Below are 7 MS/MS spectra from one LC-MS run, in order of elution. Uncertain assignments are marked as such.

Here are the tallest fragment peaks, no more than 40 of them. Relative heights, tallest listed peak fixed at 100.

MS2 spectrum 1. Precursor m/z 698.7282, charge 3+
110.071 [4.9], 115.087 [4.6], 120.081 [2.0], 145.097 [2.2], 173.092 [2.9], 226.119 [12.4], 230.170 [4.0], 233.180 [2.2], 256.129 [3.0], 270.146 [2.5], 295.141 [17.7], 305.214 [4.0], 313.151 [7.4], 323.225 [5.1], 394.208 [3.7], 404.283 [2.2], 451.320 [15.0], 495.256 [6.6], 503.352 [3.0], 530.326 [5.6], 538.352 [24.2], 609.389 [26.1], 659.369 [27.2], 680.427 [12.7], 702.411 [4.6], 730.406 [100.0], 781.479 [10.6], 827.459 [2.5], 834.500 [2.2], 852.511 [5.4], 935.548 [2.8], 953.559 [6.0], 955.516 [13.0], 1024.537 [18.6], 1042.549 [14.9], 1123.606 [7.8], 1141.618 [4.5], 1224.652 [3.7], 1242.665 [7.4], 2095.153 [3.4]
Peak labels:
m/z 145.097: internal-TA-CO
m/z 173.092: internal-TA
m/z 226.119: internal-PQ
m/z 295.141: internal-PQS-H2O
m/z 305.214: cleaved tag
m/z 313.151: internal-PQS
m/z 451.320: y1
m/z 530.326: b2
m/z 538.352: y2
m/z 609.389: y3
m/z 659.369: b3
m/z 680.427: y4
m/z 702.411: a4
m/z 730.406: b4
m/z 781.479: y5
m/z 827.459: b5
m/z 834.500: y6-H2O
m/z 852.511: y6
m/z 935.548: y7-H2O
m/z 953.559: y7
m/z 955.516: b6
m/z 1024.537: b7-H2O
m/z 1042.549: b7
m/z 1123.606: b8-H2O
m/z 1141.618: b8
m/z 1224.652: b9-H2O
m/z 1242.665: b9
Call: [TMTpro]-PQEAPQSVTATAASK[TMTpro], probability 0.99
Modifications: a TMTpro tag on the N-terminus and a TMTpro tag on K15
Bond coverage: 13 of 14

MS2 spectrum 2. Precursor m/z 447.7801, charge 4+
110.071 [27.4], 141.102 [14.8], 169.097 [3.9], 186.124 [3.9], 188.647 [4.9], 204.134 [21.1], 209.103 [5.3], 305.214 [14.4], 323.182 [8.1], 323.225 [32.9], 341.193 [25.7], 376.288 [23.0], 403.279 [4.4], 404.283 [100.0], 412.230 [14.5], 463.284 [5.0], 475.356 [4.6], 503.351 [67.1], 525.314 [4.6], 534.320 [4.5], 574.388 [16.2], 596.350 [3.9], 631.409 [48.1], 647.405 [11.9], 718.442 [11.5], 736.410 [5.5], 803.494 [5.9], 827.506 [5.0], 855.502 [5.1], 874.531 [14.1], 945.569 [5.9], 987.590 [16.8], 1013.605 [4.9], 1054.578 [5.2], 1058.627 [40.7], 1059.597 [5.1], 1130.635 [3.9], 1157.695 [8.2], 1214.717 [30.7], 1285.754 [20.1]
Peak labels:
m/z 110.071: imm H
m/z 305.214: cleaved tag
m/z 376.288: a1
m/z 404.283: b1
m/z 475.356: a2
m/z 503.351: b2
m/z 574.388: b3
m/z 631.409: b4
m/z 987.590: y6
m/z 1058.627: y7
m/z 1157.695: y8
m/z 1214.717: y9
m/z 1285.754: y10
Call: [TMTpro]-VVAGVASALAH[Carbamidomethyl]K[TMTpro], probability 0.65; something unlisted, probability 0.35

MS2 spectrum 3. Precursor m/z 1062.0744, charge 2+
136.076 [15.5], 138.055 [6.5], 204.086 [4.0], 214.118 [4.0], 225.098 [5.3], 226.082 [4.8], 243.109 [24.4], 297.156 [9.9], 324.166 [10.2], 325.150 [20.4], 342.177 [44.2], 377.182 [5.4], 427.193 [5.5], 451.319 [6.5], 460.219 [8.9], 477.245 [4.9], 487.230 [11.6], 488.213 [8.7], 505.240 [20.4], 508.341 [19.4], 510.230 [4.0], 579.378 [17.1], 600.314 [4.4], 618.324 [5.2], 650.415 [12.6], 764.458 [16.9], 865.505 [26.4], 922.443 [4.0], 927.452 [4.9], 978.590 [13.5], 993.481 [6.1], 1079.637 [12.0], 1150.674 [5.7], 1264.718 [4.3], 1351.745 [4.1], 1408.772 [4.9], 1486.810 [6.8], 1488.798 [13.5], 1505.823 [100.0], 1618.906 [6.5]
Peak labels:
m/z 136.076: imm Y
m/z 214.118: internal-NV
m/z 225.098: b2-H2O
m/z 226.082: b2-NH3
m/z 243.109: b2
m/z 324.166: b3-H2O
m/z 325.150: b3-NH3
m/z 342.177: b3
m/z 377.182: internal-NVY
m/z 427.193: internal-PGSNA
m/z 451.319: y1
m/z 477.245: a4
m/z 487.230: b4-H2O
m/z 488.213: b4-NH3
m/z 505.240: b4
m/z 508.341: y2
m/z 579.378: y3
m/z 600.314: b5-H2O
m/z 618.324: b5
m/z 650.415: y4
m/z 764.458: y5
m/z 865.505: y6
m/z 978.590: y7
m/z 1079.637: y8
m/z 1150.674: y9
m/z 1264.718: y10
m/z 1351.745: y11
m/z 1408.772: y12
m/z 1488.798: y13-NH3
m/z 1505.823: y13
m/z 1618.906: y14
Call: QNVYIPGSNATLTNAAGK[TMTpro], probability 0.99
Modifications: a TMTpro tag on K18
Bond coverage: 16 of 17

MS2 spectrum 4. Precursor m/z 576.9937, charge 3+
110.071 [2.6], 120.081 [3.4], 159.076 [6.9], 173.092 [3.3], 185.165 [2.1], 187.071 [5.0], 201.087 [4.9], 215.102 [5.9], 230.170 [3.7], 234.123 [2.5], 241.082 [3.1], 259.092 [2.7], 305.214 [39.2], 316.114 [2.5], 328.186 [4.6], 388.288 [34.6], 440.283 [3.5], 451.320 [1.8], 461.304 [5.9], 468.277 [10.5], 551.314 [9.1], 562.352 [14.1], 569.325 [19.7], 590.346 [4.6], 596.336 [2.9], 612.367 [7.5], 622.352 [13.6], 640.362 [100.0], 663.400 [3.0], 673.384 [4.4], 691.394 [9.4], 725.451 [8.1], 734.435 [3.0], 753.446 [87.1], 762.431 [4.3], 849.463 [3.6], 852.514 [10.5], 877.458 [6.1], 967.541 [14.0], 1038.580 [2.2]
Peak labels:
m/z 159.076: internal-DA-CO
m/z 173.092: internal-TA
m/z 187.071: internal-DA
m/z 201.087: internal-AE
m/z 215.102: internal-VD
m/z 241.082: internal-EE[Dehydrated]
m/z 305.214: cleaved tag
m/z 316.114: internal-DAE
m/z 328.186: internal-LVD
m/z 440.283: a1
m/z 451.320: y1
m/z 468.277: b1
m/z 551.314: b2-H2O
m/z 562.352: y2
m/z 569.325: b2
m/z 612.367: a3
m/z 622.352: b3-H2O
m/z 640.362: b3
m/z 673.384: y3-H2O
m/z 691.394: y3
m/z 725.451: a4
m/z 753.446: b4
m/z 762.431: y4
m/z 852.514: b5
m/z 877.458: y5
m/z 967.541: b6
m/z 1038.580: b7
Call: [TMTpro]-YTALVDAEE[Dehydrated]K[TMTpro], probability 0.85; [TMTpro]-YTALVDAE[Dehydrated]EK[TMTpro], probability 0.05
The doubt is over which residue is modified.
Modifications: a TMTpro tag on the N-terminus, dehydration on E9 and a TMTpro tag on K10
Bond coverage: 9 of 9

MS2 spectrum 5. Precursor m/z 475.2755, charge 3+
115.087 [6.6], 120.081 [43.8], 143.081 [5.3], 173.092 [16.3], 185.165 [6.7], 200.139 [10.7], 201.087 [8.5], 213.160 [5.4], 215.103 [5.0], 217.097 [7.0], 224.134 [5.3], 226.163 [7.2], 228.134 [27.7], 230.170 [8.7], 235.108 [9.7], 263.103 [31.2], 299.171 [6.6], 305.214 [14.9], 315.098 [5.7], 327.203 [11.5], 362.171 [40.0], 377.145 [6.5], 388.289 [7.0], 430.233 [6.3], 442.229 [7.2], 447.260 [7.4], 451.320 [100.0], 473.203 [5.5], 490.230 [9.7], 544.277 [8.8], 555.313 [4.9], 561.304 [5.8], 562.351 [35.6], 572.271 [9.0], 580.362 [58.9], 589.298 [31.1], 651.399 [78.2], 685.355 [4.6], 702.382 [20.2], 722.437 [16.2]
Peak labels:
m/z 115.087: internal-AA-CO
m/z 120.081: imm F
m/z 143.081: internal-AA
m/z 173.092: internal-AE-CO
m/z 185.165: internal-VI-CO
m/z 200.139: internal-IN-CO
m/z 201.087: internal-AE
m/z 213.160: internal-VI
m/z 215.103: internal-DV
m/z 226.163: y1²⁺
m/z 228.134: internal-IN
m/z 235.108: a2
m/z 263.103: b2
m/z 299.171: internal-NLA
m/z 305.214: cleaved tag
m/z 327.203: internal-VIN
m/z 362.171: b3
m/z 442.229: internal-DVIN
m/z 451.320: y1
m/z 561.304: a5
m/z 562.351: y2-H2O
m/z 572.271: b5-NH3
m/z 580.362: y2
m/z 589.298: b5
m/z 651.399: y3
m/z 685.355: b6-NH3
m/z 702.382: b6
m/z 722.437: y4
Call: FDVINLAAEK[TMTpro], probability 0.99
Modifications: a TMTpro tag on K10
Bond coverage: 7 of 9

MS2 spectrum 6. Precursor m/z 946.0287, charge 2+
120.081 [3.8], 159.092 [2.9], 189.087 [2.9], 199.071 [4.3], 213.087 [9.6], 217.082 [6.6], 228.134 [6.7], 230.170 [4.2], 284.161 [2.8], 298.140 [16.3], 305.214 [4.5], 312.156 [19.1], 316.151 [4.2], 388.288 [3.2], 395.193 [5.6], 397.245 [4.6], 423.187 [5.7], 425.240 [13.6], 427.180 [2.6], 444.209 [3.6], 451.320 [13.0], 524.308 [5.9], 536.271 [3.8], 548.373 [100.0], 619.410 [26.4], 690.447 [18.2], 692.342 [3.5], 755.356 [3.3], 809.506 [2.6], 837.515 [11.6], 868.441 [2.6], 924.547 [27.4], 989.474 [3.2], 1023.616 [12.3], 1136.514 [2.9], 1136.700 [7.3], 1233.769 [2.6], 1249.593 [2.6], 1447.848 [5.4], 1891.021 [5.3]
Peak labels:
m/z 120.081: imm F
m/z 189.087: a2
m/z 199.071: b2-H2O
m/z 213.087: internal-PD
m/z 217.082: b2
m/z 228.134: internal-VQ
m/z 298.140: b3-H2O
m/z 305.214: cleaved tag
m/z 312.156: internal-PDV
m/z 316.151: b3
m/z 425.240: internal-PDVL
m/z 427.180: b4-NH3
m/z 444.209: b4
m/z 451.320: y1
m/z 524.308: internal-PDVLV
m/z 548.373: y2
m/z 619.410: y3
m/z 690.447: y4
m/z 755.356: b7
m/z 837.515: y5
m/z 868.441: b8
m/z 924.547: y6
m/z 1023.616: y7
m/z 1136.700: y8
m/z 1447.848: y11
Call: DTVQPDVLVSFAAPK[TMTpro], probability 0.99
Modifications: a TMTpro tag on K15
Bond coverage: 11 of 14

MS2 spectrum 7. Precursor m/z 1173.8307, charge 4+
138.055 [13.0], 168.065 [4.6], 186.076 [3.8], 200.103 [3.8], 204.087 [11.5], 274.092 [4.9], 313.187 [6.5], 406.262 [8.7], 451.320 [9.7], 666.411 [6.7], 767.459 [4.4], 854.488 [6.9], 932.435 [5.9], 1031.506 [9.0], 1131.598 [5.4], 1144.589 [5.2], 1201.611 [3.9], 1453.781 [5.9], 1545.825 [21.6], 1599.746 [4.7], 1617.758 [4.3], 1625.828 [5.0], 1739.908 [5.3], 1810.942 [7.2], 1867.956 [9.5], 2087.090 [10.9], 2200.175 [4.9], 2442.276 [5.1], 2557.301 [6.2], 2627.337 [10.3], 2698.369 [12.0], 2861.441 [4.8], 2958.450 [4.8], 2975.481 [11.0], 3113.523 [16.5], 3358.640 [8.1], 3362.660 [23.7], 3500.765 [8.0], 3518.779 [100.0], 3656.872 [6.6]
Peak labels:
m/z 200.103: b2
m/z 313.187: b3
m/z 451.320: y1
m/z 666.411: y3
m/z 767.459: y4
m/z 854.488: y5
m/z 932.435: b8
m/z 1031.506: b9
m/z 1131.598: y7
m/z 1144.589: b10
m/z 1201.611: b11
m/z 1545.825: y11
m/z 1599.746: b15-H2O
m/z 1617.758: b15
m/z 1739.908: y13
m/z 1810.942: y14
m/z 2087.090: y16
m/z 2200.175: y17
m/z 2442.276: y19
m/z 2557.301: y20
m/z 2958.450: y24-H2O
Call: QALVEFEDVLGAC[Carbamidomethyl]NAVNYAADNQIYIAGHPAFVNYSTSQK[TMTpro], probability 0.90
Modifications: carbamidomethylation on C13 and a TMTpro tag on K40
Bond coverage: 19 of 39

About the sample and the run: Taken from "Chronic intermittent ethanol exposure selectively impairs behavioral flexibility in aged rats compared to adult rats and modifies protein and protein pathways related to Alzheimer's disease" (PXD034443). The specimen is from Rattus norvegicus. enzyme=trypsin. Note that the instrument was Q Exactive HF.